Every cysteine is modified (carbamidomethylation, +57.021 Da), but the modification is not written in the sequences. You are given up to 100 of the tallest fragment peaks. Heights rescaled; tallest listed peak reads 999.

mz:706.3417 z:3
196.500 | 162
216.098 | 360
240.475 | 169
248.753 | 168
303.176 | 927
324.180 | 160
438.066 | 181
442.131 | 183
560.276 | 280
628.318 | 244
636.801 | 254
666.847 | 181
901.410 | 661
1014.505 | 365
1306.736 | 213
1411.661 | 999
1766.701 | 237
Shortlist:
- GSISQIDSTDVLASDSHTQR [low, 60%]
Neutral mass: 2116.003 Da
Peaks accounted for: 303.176 [y(2)], 901.410 [y(8)], 1014.505 [y(9)], 628.318 [y(5)]

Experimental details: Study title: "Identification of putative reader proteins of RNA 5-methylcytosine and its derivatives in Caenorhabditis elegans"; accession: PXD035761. The sample was taken from Caenorhabditis elegans. The protease used was trypsin. Spectra from Q Exactive. Charge deconvolution was applied to those fragments whose charge was readable.